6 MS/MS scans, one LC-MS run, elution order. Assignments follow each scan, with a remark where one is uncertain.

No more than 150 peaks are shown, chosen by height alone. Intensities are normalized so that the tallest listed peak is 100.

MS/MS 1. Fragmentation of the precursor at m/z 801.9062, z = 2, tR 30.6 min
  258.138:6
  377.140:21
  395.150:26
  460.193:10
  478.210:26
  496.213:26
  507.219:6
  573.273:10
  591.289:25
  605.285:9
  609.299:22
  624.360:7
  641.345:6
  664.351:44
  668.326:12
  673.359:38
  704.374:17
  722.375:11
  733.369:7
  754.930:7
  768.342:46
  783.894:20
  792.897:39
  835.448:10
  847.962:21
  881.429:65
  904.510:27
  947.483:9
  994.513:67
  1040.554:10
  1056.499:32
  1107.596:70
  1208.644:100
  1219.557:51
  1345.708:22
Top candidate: EQHTLIIYDDLS[Formyl]K (prob. 85%); alternatively anything else (prob. 15%)
Calculated mass: 1601.7937 Da | Intensity explained: 68% | Bond coverage: 7 of 12 | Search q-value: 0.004 | Taxon: Arabidopsis thaliana | Measured neutral mass: 1601.798 Da
Fragment matches:
y5	605.29
y6	768.34
y7	881.43
y8	994.51
y9	1107.60
y10	1208.64
y11	1345.71
y11++	673.36
b4	496.21
b5	609.30
b6	722.38
y11-H2O++	664.35
b4-H2O	478.21
b5-H2O	591.29
b6-H2O	704.37
parent-H2O++	792.90

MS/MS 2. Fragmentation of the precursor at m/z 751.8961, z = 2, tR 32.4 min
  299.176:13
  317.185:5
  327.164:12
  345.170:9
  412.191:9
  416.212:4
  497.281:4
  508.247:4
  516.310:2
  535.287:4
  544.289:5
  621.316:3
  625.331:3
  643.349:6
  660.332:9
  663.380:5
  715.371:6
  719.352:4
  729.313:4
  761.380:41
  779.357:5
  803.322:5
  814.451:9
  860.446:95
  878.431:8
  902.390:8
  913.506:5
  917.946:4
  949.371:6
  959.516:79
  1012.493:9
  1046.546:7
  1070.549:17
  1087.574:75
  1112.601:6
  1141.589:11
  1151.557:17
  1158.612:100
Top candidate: ASSVAQVVTS[Formyl]LQER (prob. 35%); alternatively anything else (prob. 65%)
Measured neutral mass: 1501.778 Da
Fragment matches:
y5	660.33
y6	761.38
y7	860.45
y8	959.52
y9	1087.57
y9++	544.29
y10	1158.61
b5	416.21
y9-NH3	1070.55
y9-H2O++	535.29
y10-NH3	1141.59
b4-H2O	327.16
b7-H2O	625.33

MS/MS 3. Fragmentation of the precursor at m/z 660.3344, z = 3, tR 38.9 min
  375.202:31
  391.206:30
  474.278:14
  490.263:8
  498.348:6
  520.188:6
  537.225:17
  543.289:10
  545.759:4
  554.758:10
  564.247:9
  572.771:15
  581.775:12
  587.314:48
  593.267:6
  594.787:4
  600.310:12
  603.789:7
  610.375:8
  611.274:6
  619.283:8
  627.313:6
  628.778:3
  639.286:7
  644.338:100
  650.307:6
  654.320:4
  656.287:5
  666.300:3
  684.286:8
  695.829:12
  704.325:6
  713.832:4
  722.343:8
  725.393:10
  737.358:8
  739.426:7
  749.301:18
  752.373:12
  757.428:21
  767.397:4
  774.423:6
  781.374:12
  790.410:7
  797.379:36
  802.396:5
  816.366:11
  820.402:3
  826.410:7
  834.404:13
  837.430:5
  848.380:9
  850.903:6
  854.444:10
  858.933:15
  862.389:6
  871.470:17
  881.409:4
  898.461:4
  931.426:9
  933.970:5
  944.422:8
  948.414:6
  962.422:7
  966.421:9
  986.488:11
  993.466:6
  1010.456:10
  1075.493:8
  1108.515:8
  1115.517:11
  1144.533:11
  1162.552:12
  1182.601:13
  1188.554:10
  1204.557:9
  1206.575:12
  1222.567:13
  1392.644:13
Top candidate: IFNVLGEPVDNLGPVDTR with an aluminium ion in place of three protons (+23.958 Da); the site is not settled (prob. 90%)
Taxon: Arabidopsis thaliana | Measured neutral mass: 1977.981 Da
Fragment matches:
y4	490.26
y5	587.31
y6	644.34
y7	757.43
y8	871.47
y9	986.49
y10++	543.29
y11	1182.60
y13	1392.64
b3	375.20
b4	474.28
b7	797.38
b10	1108.52
b11	1222.57
y6-NH3	627.31
y7-H2O	739.43
y8-NH3	854.44
y16-H2O++	850.90
b11-H2O	1204.56
parent-H2O+++	654.32

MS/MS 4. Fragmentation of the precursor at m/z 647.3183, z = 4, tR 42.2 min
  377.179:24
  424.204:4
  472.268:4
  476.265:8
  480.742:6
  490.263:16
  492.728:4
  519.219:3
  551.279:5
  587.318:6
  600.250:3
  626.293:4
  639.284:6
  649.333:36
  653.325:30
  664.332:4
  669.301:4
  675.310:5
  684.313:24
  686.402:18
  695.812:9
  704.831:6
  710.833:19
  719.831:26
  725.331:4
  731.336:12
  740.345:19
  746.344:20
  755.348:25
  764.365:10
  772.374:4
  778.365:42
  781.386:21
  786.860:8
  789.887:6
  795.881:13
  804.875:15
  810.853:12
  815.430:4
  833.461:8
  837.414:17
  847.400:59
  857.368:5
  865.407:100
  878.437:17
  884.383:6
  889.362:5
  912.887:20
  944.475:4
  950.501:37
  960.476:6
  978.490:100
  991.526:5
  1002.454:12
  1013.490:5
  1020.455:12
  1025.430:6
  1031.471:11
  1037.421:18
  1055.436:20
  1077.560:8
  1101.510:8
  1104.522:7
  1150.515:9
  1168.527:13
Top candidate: none found
Measured neutral mass: 2585.244 Da

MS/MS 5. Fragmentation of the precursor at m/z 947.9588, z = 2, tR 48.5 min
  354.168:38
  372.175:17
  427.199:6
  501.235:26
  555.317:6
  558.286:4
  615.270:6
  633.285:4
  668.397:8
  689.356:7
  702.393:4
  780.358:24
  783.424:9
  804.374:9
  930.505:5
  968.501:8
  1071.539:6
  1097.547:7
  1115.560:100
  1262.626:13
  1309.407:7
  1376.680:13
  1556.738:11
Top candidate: [Formyl]-EITFNFPTIDKLDGQE (prob. 40%); alternatively anything else (prob. 60%)
Measured neutral mass: 1893.903 Da
Fragment matches:
y6	689.36
y7	804.37
y10	1115.56
y10++	558.29
y11	1262.63
y12	1376.68
b3	372.18
b5	633.29
b6	780.36
y10-H2O	1097.55
b3-H2O	354.17
b4-H2O	501.24
b5-H2O	615.27
int. PTIDK	555.32
int. PTIDKL	668.40

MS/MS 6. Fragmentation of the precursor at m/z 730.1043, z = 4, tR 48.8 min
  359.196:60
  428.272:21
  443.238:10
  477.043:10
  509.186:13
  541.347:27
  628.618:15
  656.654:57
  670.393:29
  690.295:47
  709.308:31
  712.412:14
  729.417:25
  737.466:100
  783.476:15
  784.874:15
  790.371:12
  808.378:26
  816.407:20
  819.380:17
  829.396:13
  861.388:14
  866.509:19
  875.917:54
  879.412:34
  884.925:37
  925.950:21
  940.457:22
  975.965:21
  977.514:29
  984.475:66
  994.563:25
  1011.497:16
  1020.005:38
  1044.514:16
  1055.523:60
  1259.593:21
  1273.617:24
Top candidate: YTDESLVAAAQLSYQYISDRFLPDK + an aluminium ion in place of three protons (+23.958 Da) (site open) (prob. 40%); alternatively anything else (prob. 60%)
Measured neutral mass: 2916.388 Da
Fragment matches:
y3	359.20
y12++	784.87
y14++	884.93
y16++	984.48
y16+++	656.65
y17++	1020.01
y18++	1055.52
b4	509.19
b6	709.31
b7	808.38
b8	879.41
y10-H2O	1259.59
y13-H2O++	819.38
y14-H2O++	875.92
y15-NH3++	940.46
y16-NH3++	975.97
y17-NH3++	1011.50
b7-H2O	790.37
b8-H2O	861.39

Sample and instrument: Sampled organism(s): Arabidopsis thaliana. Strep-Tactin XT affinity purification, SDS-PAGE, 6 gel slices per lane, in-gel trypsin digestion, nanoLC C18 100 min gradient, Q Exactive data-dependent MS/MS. Recorded for this sample: material: rosette leaf, StrepTactin affinity eluate. The protease used was trypsin. Instrument used: Q Exactive.